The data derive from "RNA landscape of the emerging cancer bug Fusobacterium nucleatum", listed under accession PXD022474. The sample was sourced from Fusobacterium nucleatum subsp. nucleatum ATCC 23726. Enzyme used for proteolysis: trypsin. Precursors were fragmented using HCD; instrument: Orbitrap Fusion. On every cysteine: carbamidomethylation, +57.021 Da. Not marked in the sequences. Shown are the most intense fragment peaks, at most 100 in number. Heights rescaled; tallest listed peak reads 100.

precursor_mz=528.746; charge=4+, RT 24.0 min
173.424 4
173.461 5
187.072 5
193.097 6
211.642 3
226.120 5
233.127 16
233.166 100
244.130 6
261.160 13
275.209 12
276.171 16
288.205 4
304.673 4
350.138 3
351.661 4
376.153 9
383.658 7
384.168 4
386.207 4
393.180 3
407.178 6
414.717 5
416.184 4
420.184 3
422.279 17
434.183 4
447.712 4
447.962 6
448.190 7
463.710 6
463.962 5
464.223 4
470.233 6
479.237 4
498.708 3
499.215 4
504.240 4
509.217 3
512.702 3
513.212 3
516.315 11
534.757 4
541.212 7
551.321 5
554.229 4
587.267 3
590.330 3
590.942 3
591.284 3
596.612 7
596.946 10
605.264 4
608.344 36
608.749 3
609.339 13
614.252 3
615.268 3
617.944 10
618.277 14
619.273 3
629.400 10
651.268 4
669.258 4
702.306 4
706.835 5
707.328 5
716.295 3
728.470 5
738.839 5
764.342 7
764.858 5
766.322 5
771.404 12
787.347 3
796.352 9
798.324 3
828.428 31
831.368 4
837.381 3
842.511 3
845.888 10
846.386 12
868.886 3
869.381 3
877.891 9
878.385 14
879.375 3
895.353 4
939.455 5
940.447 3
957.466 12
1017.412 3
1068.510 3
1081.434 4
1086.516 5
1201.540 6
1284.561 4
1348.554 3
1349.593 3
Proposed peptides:
  FIPYDKM[Oxidation]DEEGYGEFKK 0.99
Modifications: oxidation on M7
Calculated mass: 2110.9558 Da
Explained intensity: 63%
Bonds covered: 13 of 16
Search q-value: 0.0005
Neutral mass: 2110.955 Da
Ion assignments: EG internal = 187.07, y3^2 = 211.64, a2 = 233.17, DK internal = 244.13, b2 = 261.16, y2 = 275.21, FK internal = 276.17, y5^2 = 304.67, EGY internal = 350.14, PYD internal = 376.15, y6^2 = 386.21, y7^2 = 414.72, y3 = 422.28, b7-NH3^2 = 447.71, y15^4 = 463.71, y15^4 M+1 = 463.96, y8-H2O^2 = 470.23, y8^2 = 479.24, y9-H2O^2 = 534.76, y4 = 551.32, YDKM[Oxidation] internal = 554.23, y5-H2O = 590.33, y5 = 608.34, y15^3 = 617.94, y15^3 M+1 = 618.28, y12-CH4SO^2 = 706.84, y12^2 = 738.84, y6 = 771.40, y13-H2O^2 = 787.35, y13^2 = 796.35, y7 = 828.43, y14-CH4SO^2 = 845.89, y14-CH4SO^2 M+1 = 846.39, y14-H2O^2 = 868.89, y14-NH3^2 = 869.38, y14^2 = 877.89, y14^2 M+1 = 878.39, y8-H2O = 939.46, y8-NH3 = 940.45, y8 = 957.47, y9-H2O = 1068.51, y9 = 1086.52, y10 = 1201.54, b10 = 1284.56